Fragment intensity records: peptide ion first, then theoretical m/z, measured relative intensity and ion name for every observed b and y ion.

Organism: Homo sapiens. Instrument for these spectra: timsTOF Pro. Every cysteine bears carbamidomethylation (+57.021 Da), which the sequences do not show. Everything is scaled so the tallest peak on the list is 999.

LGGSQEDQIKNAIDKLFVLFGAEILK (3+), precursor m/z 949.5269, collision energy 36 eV
572.2675 558 b(6)
630.3821 999 y(6)
687.2944 500 b(7)
689.4288 534 y(12) 2+
777.4505 488 y(7)
855.9547 755 b(16) 2+
890.5346 662 y(8)
928.4371 546 b(9)
929.4889 883 b(17) 2+
979.0231 209 b(18) 2+
989.6030 395 y(9)
1035.5652 383 b(19) 2+
1056.5320 593 b(10)
1109.0994 244 b(20) 2+
1136.6714 105 y(10)
1338.7340 128 y(24) 2+
1469.7230 523 b(14)

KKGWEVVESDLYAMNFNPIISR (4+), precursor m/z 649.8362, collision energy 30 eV
262.1510 430 y(2)
293.1896 769 y(5) 2+
364.7081 509 b(6) 2+
375.2350 739 y(3)
414.2423 859 b(7) 2+
488.3191 100 y(4)
500.2980 180 b(4)
546.2869 579 y(9) 2+
579.7931 989 b(10) 2+
585.3719 999 y(5)
629.3406 290 b(5)
636.3351 430 b(11) 2+
663.3372 769 y(11) 2+
699.4148 709 y(6)
728.4090 589 b(6)
753.3854 410 b(13) 2+
818.9056 460 b(14) 2+
820.9087 180 y(14) 2+
827.4774 190 b(7)
846.4832 539 y(7)
875.9271 799 b(15) 2+
949.4613 90 b(16) 2+
960.5261 230 y(8)
1043.5520 90 b(9)
1091.5667 110 y(9)
1158.5790 110 b(10)
1162.6038 490 y(10)
1271.6631 190 b(11)
1434.7263 220 b(12)
1505.7634 100 b(13)

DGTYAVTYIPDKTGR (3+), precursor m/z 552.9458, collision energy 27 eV
274.1034 540 b(3)
393.7271 999 y(7) 2+
525.7825 623 y(9) 2+
575.3168 223 y(10) 2+
610.8353 317 y(11) 2+
673.3628 870 y(6)
692.3670 681 y(12) 2+
786.4468 364 y(7)
949.5101 247 y(8)

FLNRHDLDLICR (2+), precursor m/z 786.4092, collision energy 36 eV
335.1496 867 y(2)
531.3038 716 b(4)
561.3177 999 y(4)
783.3896 886 b(6)
789.4287 509 y(6)
1011.5007 679 b(8)
1041.5146 622 y(8)
1197.6157 509 y(9)
1237.6688 264 b(10)

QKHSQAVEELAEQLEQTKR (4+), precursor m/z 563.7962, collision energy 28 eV
241.1295 398 b(4) 2+
303.2139 446 y(2)
390.2116 242 b(7) 2+
394.2197 495 b(3)
404.2616 543 y(3)
451.7563 882 y(7) 2+
454.7329 679 b(8) 2+
481.2518 621 b(4)
516.2776 747 y(8) 2+
519.2542 369 b(9) 2+
532.3202 999 y(4)
551.7962 679 y(9) 2+
608.3383 650 y(10) 2+
609.3104 97 b(5)
611.3148 213 b(11) 2+
661.3628 650 y(5)
672.8595 388 y(11) 2+
737.3808 437 y(12) 2+
739.8654 562 b(13) 2+
774.4468 786 y(6)
779.4159 213 b(7)
886.4629 242 y(15) 2+
902.5054 514 y(7)
1031.5480 553 y(8)
1039.5293 495 b(18) 2+
1215.6692 359 y(10)
1344.7118 330 y(11)

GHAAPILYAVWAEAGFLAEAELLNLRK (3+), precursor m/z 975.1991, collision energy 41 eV
266.1248 549 b(3)
337.1619 999 b(4)
412.2267 325 b(8) 2+
416.2980 279 y(3)
447.7452 362 b(9) 2+
478.7980 533 y(8) 2+
497.2794 179 b(10) 2+
530.3409 121 y(4)
547.2987 296 b(6)
578.8379 179 y(10) 2+
590.3191 175 b(11) 2+
625.8376 450 b(12) 2+
635.3799 246 y(11) 2+
643.4250 154 y(5)
660.3828 216 b(7)
690.3589 187 b(13) 2+
708.9141 87 y(12) 2+
737.4248 270 y(13) 2+
754.3882 279 b(15) 2+
756.5090 200 y(6)
772.9434 158 y(14) 2+
823.4461 42 b(8)
827.9225 270 b(16) 2+
837.4647 433 y(15) 2+
872.9832 196 y(16) 2+
884.4645 466 b(17) 2+
885.5516 279 y(7)
894.4832 146 b(9)
956.5887 316 y(8)
966.0229 187 y(17) 2+
984.5043 212 b(19) 2+
993.5516 191 b(10)
1015.5571 191 y(18) 2+
1051.0757 283 y(19) 2+
1084.5442 37 b(21) 2+
1085.6313 187 y(9)
1132.6073 212 y(20) 2+
1156.6685 312 y(10)
1179.6310 146 b(11)
1189.1494 37 y(21) 2+
1245.6914 112 y(22) 2+
1250.6681 187 b(12)
1269.7526 158 y(11)
1294.2178 974 y(23) 2+
1329.7363 183 y(24) 2+
1365.2549 437 y(25) 2+
1379.7107 87 b(13)
1416.8209 46 y(12)
1433.7843 92 y(26) 2+
1450.7478 137 b(14)
1473.8424 100 y(13)
1507.7693 208 b(15)
1544.8795 42 y(14)
1654.8376 42 b(16)
1673.9221 121 y(15)

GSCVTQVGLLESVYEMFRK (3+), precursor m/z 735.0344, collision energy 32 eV
305.0914 71 b(3)
404.1598 417 b(4)
437.2180 165 y(6) 2+
486.7522 999 y(7) 2+
581.3228 165 y(4)
594.7896 464 y(9) 2+
710.3654 165 y(5)
732.3345 173 b(7)
736.3843 503 y(12) 2+
785.9185 205 y(13) 2+
849.9478 488 y(14) 2+
900.4717 684 y(15) 2+
950.0059 551 y(16) 2+
1030.0212 220 y(17) 2+
1059.5292 165 y(8)
1188.5718 212 y(9)
1301.6559 189 y(10)
1471.7614 157 y(12)

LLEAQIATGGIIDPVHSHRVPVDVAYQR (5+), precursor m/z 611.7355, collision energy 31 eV
427.2551 830 b(4)
466.2408 246 y(3)
474.2509 843 y(8) 2+
555.3137 753 b(5)
601.8356 311 y(10) 2+
636.3464 843 y(5)
670.3651 545 y(11) 2+
713.8811 143 y(12) 2+
751.3734 532 y(6)
782.4106 999 y(13) 2+
880.4712 675 y(15) 2+
897.5040 623 b(9)
937.9846 260 y(16) 2+
947.4945 337 y(8)
994.5267 324 y(17) 2+
1046.5629 649 y(9)
1202.6641 661 y(10)

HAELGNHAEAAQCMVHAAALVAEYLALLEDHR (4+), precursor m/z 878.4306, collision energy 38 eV
312.1779 441 y(2)
335.1694 360 y(5) 2+
391.7114 441 y(6) 2+
427.2048 301 y(3)
483.7720 543 y(8) 2+
515.7387 573 b(10) 2+
551.2573 999 b(11) 2+
556.2474 294 y(4)
565.3036 580 y(9) 2+
615.2865 588 b(12) 2+
629.8250 382 y(10) 2+
669.3315 404 y(5)
714.8777 132 y(12) 2+
759.3533 228 b(7)
782.4155 441 y(6)
810.3563 896 b(15) 2+
853.4526 808 y(7)
946.5049 441 y(17) 2+
949.9229 228 b(18) 2+
966.5367 257 y(8)
985.4414 264 b(19) 2+
996.0391 272 y(18) 2+
1030.4701 73 b(10)
1041.9834 309 b(20) 2+
1061.5593 507 y(19) 2+
1091.5177 382 b(21) 2+
1127.0363 771 b(22) 2+
1129.6000 294 y(9)
1191.5575 543 b(23) 2+
1258.6426 316 y(10)
1273.0892 198 b(24) 2+
1329.6797 73 y(11)
1341.1624 433 y(24) 2+
1365.1498 88 b(26) 2+
1376.6809 66 y(25) 2+
1428.7482 184 y(12)

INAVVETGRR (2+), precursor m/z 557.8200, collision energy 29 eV
299.1714 654 b(3)
331.2201 321 y(2)
489.2892 571 y(4)
497.3082 428 b(5)
618.3318 606 y(5)
626.3508 285 b(6)
717.4002 999 y(6)
816.4686 369 y(7)
887.5057 131 y(8)
940.5211 773 b(9)
1001.5486 262 y(9)

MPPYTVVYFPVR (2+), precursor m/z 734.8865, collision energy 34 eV
326.1533 562 b(3)
371.2401 427 y(3)
489.2166 198 b(4)
518.3085 500 y(4)
590.2643 104 b(5)
681.3719 229 y(5)
689.3327 437 b(6)
780.4403 416 y(6)
879.5087 708 y(7)
951.4645 270 b(8)
980.5564 999 y(8)
1143.6198 385 y(9)
1240.6725 603 y(10)
1337.7252 385 y(11)

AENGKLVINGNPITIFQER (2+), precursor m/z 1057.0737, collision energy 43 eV
579.2885 999 y(4)
613.3304 204 b(6)
712.3988 818 b(7)
825.4828 681 b(8)
939.5258 409 b(9)
1003.5571 976 y(8)
1117.6000 818 y(9)

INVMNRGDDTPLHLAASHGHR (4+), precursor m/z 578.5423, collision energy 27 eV
368.1859 692 y(7) 2+
369.1993 77 y(3)
424.7279 999 y(8) 2+
493.2574 777 y(9) 2+
506.2582 495 y(4)
549.7994 760 y(10) 2+
572.2861 316 b(5)
593.2903 418 y(5)
598.3258 333 y(11) 2+
648.8496 333 y(12) 2+
664.3274 341 y(6)
728.3872 179 b(6)
735.3645 179 y(7)
763.8766 316 y(14) 2+
848.4485 470 y(8)
985.5074 85 y(9)
992.9796 179 y(18) 2+
1000.4919 205 b(19) 2+
1015.4625 435 b(9)
1098.5916 85 y(10)
1099.5353 196 y(20) 2+
1213.5630 77 b(11)
1326.6471 102 b(12)